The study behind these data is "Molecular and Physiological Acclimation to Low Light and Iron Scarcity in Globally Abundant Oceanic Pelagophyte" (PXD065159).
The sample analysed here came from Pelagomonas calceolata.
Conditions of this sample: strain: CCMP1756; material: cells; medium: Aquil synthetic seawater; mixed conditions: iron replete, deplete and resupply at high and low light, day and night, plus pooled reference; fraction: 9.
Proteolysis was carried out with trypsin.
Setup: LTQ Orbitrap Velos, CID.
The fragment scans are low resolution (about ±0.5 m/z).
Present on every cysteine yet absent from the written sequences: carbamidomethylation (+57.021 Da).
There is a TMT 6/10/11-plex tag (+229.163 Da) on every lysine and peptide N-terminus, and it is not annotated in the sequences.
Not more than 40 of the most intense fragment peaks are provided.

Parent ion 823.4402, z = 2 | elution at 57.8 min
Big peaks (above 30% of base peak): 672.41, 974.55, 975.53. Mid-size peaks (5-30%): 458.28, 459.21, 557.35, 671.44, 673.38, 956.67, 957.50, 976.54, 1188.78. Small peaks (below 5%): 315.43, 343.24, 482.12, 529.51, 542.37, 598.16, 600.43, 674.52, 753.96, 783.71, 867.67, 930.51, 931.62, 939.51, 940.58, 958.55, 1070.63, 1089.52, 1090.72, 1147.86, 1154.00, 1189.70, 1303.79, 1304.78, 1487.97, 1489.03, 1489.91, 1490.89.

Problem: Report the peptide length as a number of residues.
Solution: 12 residues in total.

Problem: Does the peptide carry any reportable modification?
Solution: Nope.

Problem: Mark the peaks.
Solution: 974.55 [y8], 1089.52 [y9 +D], 1303.79 [y11 +DV], 343.24 [b1 +L], 458.28 [b2 +D], 557.35 [b3 +V], 672.41 [b4 +D], 1070.63 [b8], 671.44 [y5-H2O], 939.51 [b7-H2O], 529.51 [a3], 459.21 [b2 iso1], 673.38 [b4 iso1], 975.53 [y8 iso1], 1090.72 [y9 iso1], 1304.78 [y11 iso1]

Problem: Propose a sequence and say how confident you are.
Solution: LDVDPSTITWNR
Confidence: high, 99%